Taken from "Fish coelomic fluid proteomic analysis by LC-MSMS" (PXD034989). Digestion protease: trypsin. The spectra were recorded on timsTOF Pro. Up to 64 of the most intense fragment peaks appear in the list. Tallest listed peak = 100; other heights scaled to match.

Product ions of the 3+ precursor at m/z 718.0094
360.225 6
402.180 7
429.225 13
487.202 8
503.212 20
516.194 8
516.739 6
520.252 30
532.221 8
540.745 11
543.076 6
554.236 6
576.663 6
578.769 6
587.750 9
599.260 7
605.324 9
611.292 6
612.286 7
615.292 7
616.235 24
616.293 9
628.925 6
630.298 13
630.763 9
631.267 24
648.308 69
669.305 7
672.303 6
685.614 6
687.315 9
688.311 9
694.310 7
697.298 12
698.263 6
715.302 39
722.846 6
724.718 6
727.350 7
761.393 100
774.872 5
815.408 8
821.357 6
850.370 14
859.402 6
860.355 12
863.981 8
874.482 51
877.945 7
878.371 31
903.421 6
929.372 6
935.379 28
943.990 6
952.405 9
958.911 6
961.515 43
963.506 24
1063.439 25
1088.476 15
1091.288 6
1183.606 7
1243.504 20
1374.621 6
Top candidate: EEYHGVYGQQSLLQC(cam)NVK (99%)
Modified residues: carbamidomethylation on C15; Molecular formula: C93H142N26O31S; Calculated mass: 2151.0055 Da; Cleavages seen: 11 of 17; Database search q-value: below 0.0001; Observed mass: 2151.006 Da; Residues the ladder does not order: E1-G5, N16-K18
Fragment ions: 761.393 y6, 648.308 y5, 874.482 y7, 961.515 y8, 715.302 b6, 878.371 b7, 520.252 y4, 935.379 b8, 1063.439 b9, 616.235 b5, 631.267 b11-NH3++, 850.370 a7, 429.225 y7-NH3++, 697.298 b6-H2O, 860.355 b7-H2O, 687.315 b12-H2O++, 630.763 b11-H2O++, 587.750 b10-NH3++, 532.221 b9++, 402.180 int LQC(cam), 1374.621 b12-NH3, 360.225 y3